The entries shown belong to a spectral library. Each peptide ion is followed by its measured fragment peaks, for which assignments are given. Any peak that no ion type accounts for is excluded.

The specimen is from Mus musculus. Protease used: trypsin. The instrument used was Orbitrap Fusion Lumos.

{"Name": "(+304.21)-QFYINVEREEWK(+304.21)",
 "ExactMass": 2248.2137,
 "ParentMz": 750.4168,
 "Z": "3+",
 "peaks": [[101.071, 15, "Imm-Q"], [102.055, 17, "Imm-E"], [120.082, 35, "Imm-F"], [136.077, 71, "Imm-Y"], [159.092, 23, "Imm-W"], [305.216, 63, "cleaved tag"], [405.281, 24, "a(1)"], [433.276, 81, "b(1)"], [451.323, 100, "y(1)"], [552.352, 17, "a(2)"], [580.344, 73, "b(2)"], [637.400, 42, "y(2)"], [715.407, 23, "a(3)"], [743.403, 74, "b(3)"], [856.494, 33, "b(4)"], [895.479, 24, "y(4)"], [908.973, 16, "y(11) 2+"], [909.476, 22, "y(11) 2+ 13C"], [970.528, 21, "b(5)"]]}
Confidence in the match: 0.99

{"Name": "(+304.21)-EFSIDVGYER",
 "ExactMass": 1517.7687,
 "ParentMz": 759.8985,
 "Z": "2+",
 "peaks": [[112.088, 4, "Imm-R-NH3"], [120.081, 5, "Imm-F"], [136.076, 20, "Imm-Y"], [158.093, 5, "y(1)-NH3"], [175.120, 34, "y(1)"], [287.135, 6, "y(2)-NH3"], [293.113, 2, "internal YE"], [304.164, 4, "y(2)"], [305.216, 11, "cleaved tag"], [406.262, 8, "a(1)"], [434.259, 23, "b(1)"], [450.202, 3, "y(3)-NH3"], [463.220, 5, "internal FSID"], [467.226, 3, "y(3)"], [507.222, 4, "y(4)-NH3"], [524.249, 9, "y(4)"], [553.334, 3, "a(2)"], [581.326, 5, "b(2)"], [606.290, 5, "y(5)-NH3"], [623.317, 100, "y(5)"], [668.363, 11, "b(3)"], [721.320, 5, "y(6)-NH3"], [738.345, 6, "y(6)"], [781.442, 3, "b(4)"], [851.426, 2, "y(7)"], [896.471, 25, "b(5)"], [938.460, 5, "y(8)"], [995.538, 3, "b(6)"], [1052.563, 7, "b(7)"], [1085.535, 16, "y(9)"], [1344.659, 3, "b(9)"]]}
Confidence in the match: 0.99

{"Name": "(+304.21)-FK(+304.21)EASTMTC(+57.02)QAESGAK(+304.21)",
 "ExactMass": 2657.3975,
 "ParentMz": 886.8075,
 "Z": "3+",
 "peaks": [[305.216, 35, "cleaved tag"], [451.322, 58, "y(1)"], [507.322, 26, "b(3) 2+"], [522.360, 17, "y(2)"], [542.832, 23, "b(4) 2+"], [579.382, 67, "y(3)"], [636.872, 37, "b(6) 2+"], [666.411, 100, "y(4)"], [693.397, 23, "b(7)-H2O 2+"], [702.397, 33, "b(7) 2+"], [743.920, 19, "b(8)-H2O 2+"], [744.412, 28, "b(8)-NH3 2+"], [752.921, 41, "b(8) 2+"], [795.459, 56, "y(5)"], [866.497, 42, "y(6)"]]}
Confidence in the match: 0.99

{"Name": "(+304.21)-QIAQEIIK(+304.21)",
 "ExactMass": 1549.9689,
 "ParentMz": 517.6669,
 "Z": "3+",
 "peaks": [[101.072, 23, "Imm-Q"], [102.056, 16, "Imm-E"], [305.216, 20, "cleaved tag"], [405.280, 14, "a(1)"], [433.273, 65, "b(1)"], [451.323, 100, "y(1)"], [546.360, 67, "b(2)"], [564.408, 51, "y(2)"], [617.395, 52, "b(3)"], [677.496, 11, "y(3)"], [745.462, 14, "b(4)"], [874.506, 38, "b(5)"]]}
Confidence in the match: 0.99

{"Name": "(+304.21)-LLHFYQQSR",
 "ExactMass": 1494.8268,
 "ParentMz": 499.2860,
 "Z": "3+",
 "peaks": [[110.072, 100, "Imm-H"], [112.087, 5, "Imm-R-NH3"], [120.081, 23, "Imm-F"], [136.076, 8, "Imm-Y"], [158.093, 6, "y(1)-NH3"], [175.120, 25, "y(1)"], [245.127, 4, "y(2)-NH3"], [305.217, 8, "cleaved tag"], [334.727, 9, "b(3) 2+"], [390.305, 8, "a(1)"], [418.302, 49, "b(1)"], [483.234, 5, "y(7) 2+"], [503.395, 4, "a(2)"], [518.266, 9, "y(4)"], [531.384, 48, "b(2)"], [668.444, 4, "b(3)"], [681.325, 25, "y(5)"], [828.404, 30, "y(6)"], [965.460, 8, "y(7)"]]}
Confidence in the match: 0.99